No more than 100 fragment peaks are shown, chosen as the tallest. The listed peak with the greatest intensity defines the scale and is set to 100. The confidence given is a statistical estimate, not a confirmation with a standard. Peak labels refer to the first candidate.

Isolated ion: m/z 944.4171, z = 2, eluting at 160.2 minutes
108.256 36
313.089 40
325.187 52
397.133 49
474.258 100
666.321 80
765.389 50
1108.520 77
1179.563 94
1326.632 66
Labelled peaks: 666.32 y5; 765.39 y6 +V; 1108.52 y9 +EDV; 1179.56 y10 +A; 1326.63 y11 +F
Plausible peptides:
1) EDSTEFAEDVVSQEFR | strong, 90%
Elemental formula: C80H118N20O33; Mass error: +1.4 ppm; Bonds covered: 5 of 15; Stretches of unproven order: E1-E5, E8-V10, S12-R16

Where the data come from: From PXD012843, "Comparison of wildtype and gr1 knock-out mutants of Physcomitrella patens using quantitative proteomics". Organism: Physcomitrium patens. Sample details: material: protonema; treatment: high light; time: 1 h; mixed genotypes: wild type background (plastid roGFP2 sensor line) and gr1 knockout. Digest: trypsin. Instrument: Q Exactive; fragmentation: HCD.